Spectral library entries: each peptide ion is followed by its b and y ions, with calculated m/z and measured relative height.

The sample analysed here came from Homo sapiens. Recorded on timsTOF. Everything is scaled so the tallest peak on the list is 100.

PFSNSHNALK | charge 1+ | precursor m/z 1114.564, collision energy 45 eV
445.277 (80) y4, 533.235 (78) b5, 669.368 (97) y6, 670.294 (43) b6, 855.374 (17) b8, 870.443 (100) y8,
968.458 (62) b9

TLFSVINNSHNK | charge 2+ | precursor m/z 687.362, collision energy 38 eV
215.139 (36) b2, 449.239 (29) b4, 485.247 (63) y4, 548.308 (17) b5, 713.333 (85) y6, 826.417 (71) y7,
889.478 (6) b8, 925.485 (62) y8, 1012.517 (42) y9, 1159.585 (100) y10, 1272.670 (33) y11

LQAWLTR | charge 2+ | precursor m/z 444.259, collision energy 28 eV
242.150 (14) b2, 389.251 (22) y3, 499.266 (17) b4, 575.330 (20) y4, 646.367 (100) y5, 774.426 (19) y6

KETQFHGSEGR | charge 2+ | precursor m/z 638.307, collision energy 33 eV
505.237 (77) y5, 634.320 (52) b5, 642.295 (36) y6, 771.378 (42) b6, 789.364 (100) y7, 917.422 (23) y8,
1018.470 (62) y9, 1044.474 (74) b9, 1147.513 (17) y10

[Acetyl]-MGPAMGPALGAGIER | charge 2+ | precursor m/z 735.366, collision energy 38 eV
231.080 (45) b2, 328.133 (34) b3, 399.170 (76) b4, 474.267 (41) y4, 530.210 (46) b5, 545.304 (38) y5,
587.232 (25) b6, 602.326 (33) y6, 684.284 (34) b7, 715.410 (29) y7, 755.321 (45) b8, 786.447 (7) y8,
868.406 (23) b9, 883.500 (70) y9, 925.427 (17) b10, 940.521 (100) y10, 1071.562 (28) y11, 1239.651 (36) y13

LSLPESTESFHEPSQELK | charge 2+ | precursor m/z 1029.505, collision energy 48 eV
604.330 (44) y5, 627.335 (59) b6, 701.383 (100) y6, 1201.585 (39) y10, 1357.627 (71) b12

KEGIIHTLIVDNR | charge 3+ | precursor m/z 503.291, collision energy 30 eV
258.145 (62) b2, 289.162 (60) y2, 315.166 (68) b3, 390.224 (62) b7++, 404.189 (85) y3, 484.270 (62) y8++,
503.257 (100) y4, 541.334 (45) b5, 616.341 (80) y5, 625.864 (72) y11++, 690.386 (36) y12++, 729.425 (94) y6,
779.441 (38) b7, 830.473 (36) y7, 892.525 (55) b8, 967.532 (49) y8, 1005.609 (57) b9

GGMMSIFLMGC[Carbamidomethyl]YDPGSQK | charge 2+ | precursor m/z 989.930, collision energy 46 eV
516.278 (60) y5, 577.247 (100) b6, 631.305 (66) y6, 724.316 (37) b7, 794.368 (48) y7, 837.400 (20) b8,
968.440 (40) b9, 1011.420 (8) y9, 1142.460 (43) y10, 1255.545 (35) y11, 1402.613 (33) y12